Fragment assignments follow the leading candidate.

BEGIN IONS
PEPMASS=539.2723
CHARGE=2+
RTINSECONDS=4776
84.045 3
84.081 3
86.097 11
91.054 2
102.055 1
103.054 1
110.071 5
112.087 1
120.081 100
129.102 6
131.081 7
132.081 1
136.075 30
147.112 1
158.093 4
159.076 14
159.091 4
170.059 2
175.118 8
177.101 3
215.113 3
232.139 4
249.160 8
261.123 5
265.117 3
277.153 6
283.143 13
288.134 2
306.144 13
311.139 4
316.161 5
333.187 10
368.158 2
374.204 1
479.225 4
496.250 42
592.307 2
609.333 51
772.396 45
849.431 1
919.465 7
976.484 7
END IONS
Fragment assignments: imm(L/I) (86.097), imm(R-NH3) (112.087), imm(F) (120.081), a2 (131.081), imm(Y) (136.075), y1-NH3 (158.093), b2 (159.076), y1 (175.118), y2-NH3 (215.113), y2 (232.139), internal YL-CO (249.160), internal YT (265.117), internal YL (277.153), internal FY-CO (283.143), b3-H2O (288.134), b3 (306.144), internal FY (311.139), y3-NH3 (316.161), y3 (333.187), internal GFY (368.158), y4-NH3 (479.225), y4 (496.250), y5-NH3 (592.307), y5 (609.333), y6 (772.396), y7 (919.465), y8 (976.484)
Proposed peptides:
#1 TGFYLYTGR: 99%
Chemical formula: C51H72N12O14; Monoisotopic mass: 1076.5291 Da; Matched intensity: 91%; Bonds covered: 8 of 8

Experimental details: The sample analysed here came from Mytilus edulis. Experimental condition: material: digestive gland mitochondria; extract: phosphoprotein enrichment; treatment: normoxic control. The sample was digested using trypsin. Spectra from Q Exactive.